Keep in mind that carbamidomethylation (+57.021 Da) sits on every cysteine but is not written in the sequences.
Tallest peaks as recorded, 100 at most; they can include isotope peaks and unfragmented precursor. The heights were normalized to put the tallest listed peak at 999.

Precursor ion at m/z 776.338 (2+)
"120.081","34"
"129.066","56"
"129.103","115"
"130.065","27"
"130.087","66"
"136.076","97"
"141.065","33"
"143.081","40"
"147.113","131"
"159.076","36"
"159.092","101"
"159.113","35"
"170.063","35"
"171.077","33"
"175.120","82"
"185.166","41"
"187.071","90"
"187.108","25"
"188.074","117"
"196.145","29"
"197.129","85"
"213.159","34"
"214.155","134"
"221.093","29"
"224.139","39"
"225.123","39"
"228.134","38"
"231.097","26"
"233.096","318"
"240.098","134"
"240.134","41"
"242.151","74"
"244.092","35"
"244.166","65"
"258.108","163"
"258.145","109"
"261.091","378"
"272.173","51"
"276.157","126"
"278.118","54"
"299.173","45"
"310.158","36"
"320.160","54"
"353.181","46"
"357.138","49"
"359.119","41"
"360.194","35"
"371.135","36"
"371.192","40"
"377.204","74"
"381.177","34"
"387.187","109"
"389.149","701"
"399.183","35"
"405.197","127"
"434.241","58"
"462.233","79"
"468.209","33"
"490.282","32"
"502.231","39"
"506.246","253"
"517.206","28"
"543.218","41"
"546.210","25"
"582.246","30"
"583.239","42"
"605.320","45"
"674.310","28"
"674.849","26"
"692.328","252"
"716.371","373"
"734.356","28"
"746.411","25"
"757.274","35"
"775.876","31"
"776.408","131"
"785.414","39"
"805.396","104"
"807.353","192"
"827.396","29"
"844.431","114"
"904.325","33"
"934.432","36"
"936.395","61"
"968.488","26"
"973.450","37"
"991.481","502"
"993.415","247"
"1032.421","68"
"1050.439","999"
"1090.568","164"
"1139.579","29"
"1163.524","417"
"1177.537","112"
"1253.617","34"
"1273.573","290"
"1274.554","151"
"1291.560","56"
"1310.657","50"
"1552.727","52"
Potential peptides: {"MEQLGGEDWTEEK": 0.99}
PTMs: none
Elemental formula: C65H98N16O26S
Explained intensity: 62%
Bond coverage: 11 of 12
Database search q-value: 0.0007
Protein's organism: Sordaria macrospora
Residues the ladder does not order: M1-E2
Identified fragments:
129.103 y1-H2O
130.087 y1-NH3
147.113 y1
159.076 internal GE-CO
159.092 imm(W)
187.071 internal GE
214.155 internal QL-CO
228.134 internal LGG
231.097 internal TE
233.096 a2
240.098 internal EQ-H2O
242.151 internal QL
244.092 internal GGE
258.108 internal EQ
258.145 y2-H2O
261.091 b2
276.157 y2
299.173 internal QLG
353.181 internal EQL-H2O
359.119 internal GGED
371.135 b3-H2O
371.192 internal EQL
387.187 y3-H2O
389.149 b3
405.197 y3
502.231 b4
506.246 y4
517.206 y9-NH3++
674.310 y5-H2O
692.328 y5
807.353 y6
936.395 y7
993.415 y8
1032.421 y9-H2O
1050.439 y9
1163.524 y10
1273.573 y11-H2O
1274.554 y11-NH3

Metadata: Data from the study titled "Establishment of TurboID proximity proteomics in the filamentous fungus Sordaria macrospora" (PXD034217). Species of origin: Sordaria macrospora. The sample: material: mycelium; medium: Sordaria Westergaard's medium with 50 nM biotin and 40 mg/L arginine; time: 4 days growth; treatment: biotin boost 10 µM, 30 min; extract: biotin affinity purification (Strep-Tactin). Proteins were subjected to digestion with trypsin. Instrument used: Q Exactive HF. Where isotope peaks gave a fragment's charge, it was converted to its singly charged m/z.